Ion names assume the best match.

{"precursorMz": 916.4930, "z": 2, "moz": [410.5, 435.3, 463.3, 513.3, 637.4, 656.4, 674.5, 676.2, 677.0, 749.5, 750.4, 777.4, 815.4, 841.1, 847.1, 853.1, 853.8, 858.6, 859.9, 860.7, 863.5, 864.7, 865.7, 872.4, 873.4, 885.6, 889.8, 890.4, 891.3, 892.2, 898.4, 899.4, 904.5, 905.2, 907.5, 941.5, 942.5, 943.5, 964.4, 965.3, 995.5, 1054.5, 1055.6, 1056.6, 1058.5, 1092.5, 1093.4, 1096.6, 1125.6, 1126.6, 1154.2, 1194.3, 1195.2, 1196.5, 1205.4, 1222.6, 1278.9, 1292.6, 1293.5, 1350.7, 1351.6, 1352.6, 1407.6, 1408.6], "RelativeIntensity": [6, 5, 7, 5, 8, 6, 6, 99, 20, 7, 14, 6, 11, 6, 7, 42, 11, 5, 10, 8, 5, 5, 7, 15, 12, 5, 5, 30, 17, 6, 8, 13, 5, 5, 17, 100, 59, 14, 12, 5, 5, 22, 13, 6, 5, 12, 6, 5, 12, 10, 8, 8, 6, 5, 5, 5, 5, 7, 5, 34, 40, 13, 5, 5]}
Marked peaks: {"637.4": "y(5)", "750.4": "y(6)", "859.9": "y(15)^2+", "863.5": "y(7)", "907.5": "precursor-H2O^2+", "964.4": "y(8)", "965.3": "y(8) 13C", "1054.5": "a(10)", "1092.5": "y(9)", "1093.4": "y(9) 13C", "1205.4": "y(10)", "1292.6": "y(11)", "1293.5": "y(11) 13C", "1407.6": "y(12)", "1408.6": "y(12) 13C"}
Top candidate: IPTLDSLQTLLEEGFR
Confidence: 90%
Close rivals: MDSFPQAIPAVLEALTK via the M+1 peak (5%)
Calculated monoisotopic mass: 1830.9727 Da
Share of listed intensity explained: 16%
Bond coverage: 9 of 15
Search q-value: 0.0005
Organism: Bemisia tabaci
Order taken from the database: P2-L4, E12-R16

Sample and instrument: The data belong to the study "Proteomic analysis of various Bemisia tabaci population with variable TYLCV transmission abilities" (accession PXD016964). The sample analysed here came from Bemisia tabaci. Conditions of this sample: material: whole adult insects; medium: cotton seedlings. The digesting enzyme was trypsin. Spectrometer: LTQ Orbitrap Velos. Fragment masses are of low resolution, good to about 0.5 m/z.